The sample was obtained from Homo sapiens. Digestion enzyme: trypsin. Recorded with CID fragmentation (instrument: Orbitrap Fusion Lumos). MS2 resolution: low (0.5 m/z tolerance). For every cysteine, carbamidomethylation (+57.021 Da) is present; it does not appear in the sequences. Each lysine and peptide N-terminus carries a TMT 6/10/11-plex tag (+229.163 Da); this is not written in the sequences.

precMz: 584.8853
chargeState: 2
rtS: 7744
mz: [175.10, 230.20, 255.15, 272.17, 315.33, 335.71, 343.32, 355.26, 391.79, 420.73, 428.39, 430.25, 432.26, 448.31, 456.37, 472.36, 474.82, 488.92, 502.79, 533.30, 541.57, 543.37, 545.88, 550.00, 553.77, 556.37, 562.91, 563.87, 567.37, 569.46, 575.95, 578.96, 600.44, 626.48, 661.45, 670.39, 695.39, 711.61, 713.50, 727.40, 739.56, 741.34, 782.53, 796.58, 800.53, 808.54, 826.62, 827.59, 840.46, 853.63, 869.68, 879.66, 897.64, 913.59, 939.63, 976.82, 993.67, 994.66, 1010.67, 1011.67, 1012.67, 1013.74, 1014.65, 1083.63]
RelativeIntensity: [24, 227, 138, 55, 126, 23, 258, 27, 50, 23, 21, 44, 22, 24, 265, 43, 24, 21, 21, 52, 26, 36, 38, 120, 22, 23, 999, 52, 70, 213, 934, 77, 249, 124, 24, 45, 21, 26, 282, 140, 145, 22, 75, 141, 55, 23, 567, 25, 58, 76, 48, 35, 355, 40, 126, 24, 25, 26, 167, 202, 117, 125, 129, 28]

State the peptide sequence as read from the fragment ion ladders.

With m/z 584.8853 and charge 2+, the precursor has a neutral mass of 1167.756 Da.

Starting from water plus a proton (19.018), the y series reads from the C-terminus:
y1 175.10: +156.08 = R
y2 272.17: +97.07 = P
y4 430.25: +158.08 = a gap that may be A + S, or G + T (this step gives no order)
y5 543.37: +113.12 = L/I
y6 600.44: +57.07 = G
y7 713.50: +113.06 = L/I
y8 826.62: +113.12 = L/I
Step from the last y ion to MH+: 342.14 = L/I with the terminal +229.16

Starting from a proton (1.007), the b series reads from the N-terminus:
b1 343.32: +342.31 = L/I with the terminal +229.16
b2 456.37: +113.05 = L/I
b3 569.46: +113.09 = L/I
b4 626.48: +57.02 = G
b5 739.56: +113.08 = L/I
b6 796.58: +57.02 = G
b7 897.64: +101.06 = T
b8 994.66: +97.02 = P
From the final b ion to the full peptide (MH+, water subtracted): 156.09 = R

Matched peptide: ILLGLGTPR. Calculated mass: 1167.754 Da. These steps cannot tell L from I.

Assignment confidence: 0.99
Peak labels:
y1 175.10
y2-NH3 255.15
y2 272.17
a1 315.33
b1 343.32
y3-H2O 355.26
a2 428.39
y4 430.25
b2 456.37
a3 541.57
y5 543.37
b3 569.46
precursor-H2O^2+ 575.95
y6 600.44
b4 626.48
y7-H2O 695.39
a5 711.61
y7 713.50
b5 739.56
b6 796.58
y8-H2O 808.54
y8 826.62
y8 iso1 827.59
a7 869.68
b7-H2O 879.66
b7 897.64
b8-H2O 976.82
b8 994.66